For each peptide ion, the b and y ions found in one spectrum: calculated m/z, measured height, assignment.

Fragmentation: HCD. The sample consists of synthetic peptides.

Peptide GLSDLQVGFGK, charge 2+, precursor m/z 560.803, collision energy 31
> 147.113 : 0.55 = y1+
> 171.113 : 1.00 = b2+
> 204.134 : 0.30 = y2+
> 254.150 : 0.07 = y5++
> 258.145 : 0.34 = b3+
> 318.179 : 0.22 = y6++
> 351.203 : 0.21 = y3+
> 408.224 : 0.37 = y4+
> 486.256 : 0.13 = b5+
> 507.293 : 0.45 = y5+
> 635.351 : 0.12 = y6+
> 713.383 : 0.06 = b7+
> 748.435 : 0.26 = y7+
> 863.462 : 0.63 = y8+
> 917.473 : 0.05 = b9+
> 950.494 : 0.54 = y9+
> 974.494 : 0.02 = b10+

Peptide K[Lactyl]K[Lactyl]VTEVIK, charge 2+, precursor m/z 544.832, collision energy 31
> 147.113 : 1.00 = y1+
> 260.197 : 0.81 = y2+
> 295.181 : 0.01 = y5++
> 359.265 : 0.11 = y3+
> 365.703 : 0.02 = b5++
> 401.239 : 0.19 = b2+
> 415.237 : 0.02 = b6++
> 500.308 : 0.32 = b3+
> 589.356 : 0.17 = y5+
> 601.356 : 0.05 = b4+
> 688.424 : 0.40 = y6+
> 730.398 : 0.18 = b5+
> 829.467 : 0.11 = b6+
> 888.540 : 0.20 = y7+

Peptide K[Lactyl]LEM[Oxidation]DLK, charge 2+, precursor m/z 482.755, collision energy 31
> 147.113 : 0.68 = y1+
> 260.197 : 0.90 = y2+
> 295.646 : 0.02 = b4++
> 314.207 : 0.45 = b2+
> 353.160 : 0.03 = b5++
> 375.224 : 0.17 = y3+
> 382.697 : 0.03 = y6++
> 443.250 : 0.20 = b3+
> 522.259 : 0.31 = y4+
> 590.285 : 0.06 = b4+
> 651.302 : 1.00 = y5+
> 705.312 : 0.37 = b5+
> 764.386 : 0.58 = y6+
> 818.396 : 0.03 = b6+

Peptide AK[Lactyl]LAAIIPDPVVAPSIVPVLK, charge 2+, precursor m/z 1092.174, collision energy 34
> 147.113 : 0.03 = y1+
> 260.197 : 0.10 = y2+
> 272.160 : 0.54 = b2+
> 359.265 : 0.01 = y3+
> 385.245 : 0.64 = b3+
> 456.282 : 0.48 = b4+
> 456.318 : 0.61 = y4+
> 527.319 : 0.92 = b5+
> 555.386 : 0.12 = y5+
> 609.895 : 0.01 = y12++
> 640.403 : 0.64 = b6+
> 668.471 : 0.03 = y6+
> 753.487 : 0.07 = b7+
> 755.503 : 0.01 = y7+
> 852.555 : 0.63 = y8+
> 923.592 : 0.31 = y9+
> 1022.661 : 0.12 = y10+
> 1121.729 : 0.01 = y11+
> 1218.782 : 0.54 = y12+
> 1333.809 : 0.05 = y13+
> 1430.862 : 1.00 = y14+
> 1543.946 : 0.18 = y15+
> 1657.030 : 0.05 = y16+
> 1728.031 : 0.03 = b17+
> 1728.067 : 0.03 = y17+

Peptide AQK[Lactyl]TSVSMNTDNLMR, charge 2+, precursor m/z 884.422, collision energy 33
> 175.119 : 1.00 = y1+
> 200.103 : 0.20 = b2+
> 400.219 : 0.27 = b3+
> 533.286 : 0.25 = y4+
> 588.299 : 0.06 = b5+
> 749.361 : 0.09 = y6+
> 863.404 : 0.50 = y7+
> 994.444 : 0.23 = y8+
> 1081.476 : 0.83 = y9+
> 1180.545 : 0.28 = y10+
> 1267.577 : 0.47 = y11+
> 1368.625 : 0.49 = y12+
> 1568.741 : 0.17 = y13+

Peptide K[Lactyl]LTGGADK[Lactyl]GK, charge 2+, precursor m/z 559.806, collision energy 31
> 147.113 : 0.10 = y1+
> 204.134 : 0.07 = y2+
> 265.153 : 0.01 = b5++
> 314.207 : 0.33 = b2+
> 324.172 : 0.01 = y6++
> 352.682 : 0.01 = y7++
> 403.206 : 0.01 = y8++
> 404.250 : 0.17 = y3+
> 415.255 : 0.19 = b3+
> 458.243 : 0.01 = b8++
> 472.277 : 0.01 = b4+
> 519.277 : 0.06 = y4+
> 529.298 : 0.02 = b5+
> 590.314 : 0.03 = y5+
> 600.335 : 0.01 = b6+
> 647.336 : 0.10 = y6+
> 704.357 : 0.29 = y7+
> 715.362 : 0.02 = b7+
> 805.405 : 1.00 = y8+
> 915.478 : 0.01 = b8+
> 918.489 : 0.18 = y9+

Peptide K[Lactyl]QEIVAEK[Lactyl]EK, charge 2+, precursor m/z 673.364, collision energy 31
> 147.113 : 0.29 = y1+
> 276.155 : 0.12 = y2+
> 329.182 : 1.00 = b2+
> 444.755 : 0.01 = y7++
> 458.225 : 0.61 = b3+
> 476.271 : 0.39 = y3+
> 571.309 : 0.20 = b4+
> 573.306 : 0.02 = y9++
> 605.314 : 0.13 = y4+
> 676.351 : 0.50 = y5+
> 741.414 : 0.02 = b6+
> 775.420 : 0.44 = y6+
> 870.457 : 0.01 = b7+
> 888.504 : 0.21 = y7+
> 1017.546 : 0.39 = y8+
> 1145.605 : 0.02 = y9+

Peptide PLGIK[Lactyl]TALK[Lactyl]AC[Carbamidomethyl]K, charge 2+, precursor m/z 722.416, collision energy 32
> 147.113 : 0.25 = y1+
> 211.144 : 0.68 = b2+
> 268.166 : 1.00 = b3+
> 307.143 : 0.01 = y2+
> 381.250 : 0.28 = b4+
> 381.713 : 0.08 = y6++
> 533.829 : 0.03 = b9++
> 581.366 : 0.11 = b5+
> 588.836 : 0.02 = y9++
> 617.347 : 0.04 = y10++
> 649.363 : 0.01 = b11++
> 682.413 : 0.05 = b6+
> 691.381 : 0.03 = y5+
> 753.451 : 0.08 = b7+
> 863.466 : 0.01 = y7+
> 866.535 : 0.08 = b8+
> 1066.651 : 0.08 = b9+
> 1137.688 : 0.04 = b10+
> 1233.687 : 0.17 = y10+

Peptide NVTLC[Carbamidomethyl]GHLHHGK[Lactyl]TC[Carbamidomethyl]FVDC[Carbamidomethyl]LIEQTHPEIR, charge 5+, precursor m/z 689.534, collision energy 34
> 175.119 : 1.00 = y1+
> 214.119 : 0.19 = b2+
> 288.203 : 0.25 = y2+
> 315.166 : 0.07 = b3+
> 505.257 : 0.20 = y8++
> 514.298 : 0.64 = y4+
> 561.799 : 0.21 = y9++
> 618.341 : 0.13 = y10++
> 651.357 : 0.24 = y5+
> 752.405 : 0.20 = y6+
> 812.385 : 0.09 = b20+++
> 855.400 : 0.11 = b21+++
> 880.464 : 0.22 = y7+
> 1009.506 : 0.43 = y8+
> 1024.975 : 0.05 = b17++
> 1122.590 : 0.18 = y9+
> 1235.674 : 0.07 = y10+

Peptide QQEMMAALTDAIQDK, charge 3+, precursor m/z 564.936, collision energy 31
> 147.113 : 0.37 = y1+
> 252.145 : 0.04 = y4++
> 257.124 : 0.15 = b2+
> 262.140 : 0.27 = y2+
> 386.167 : 0.11 = b3+
> 390.198 : 0.49 = y3+
> 395.701 : 0.19 = y7++
> 503.282 : 0.47 = y4+
> 517.208 : 0.19 = b4+
> 574.320 : 0.69 = y5+
> 648.248 : 0.21 = b5+
> 654.320 : 0.01 = y12++
> 689.346 : 0.73 = y6+
> 719.285 : 0.29 = b6+
> 790.322 : 0.47 = b7+
> 790.394 : 1.00 = y7+
> 903.478 : 0.31 = y8+
> 974.515 : 0.23 = y9+
> 1045.552 : 0.04 = y10+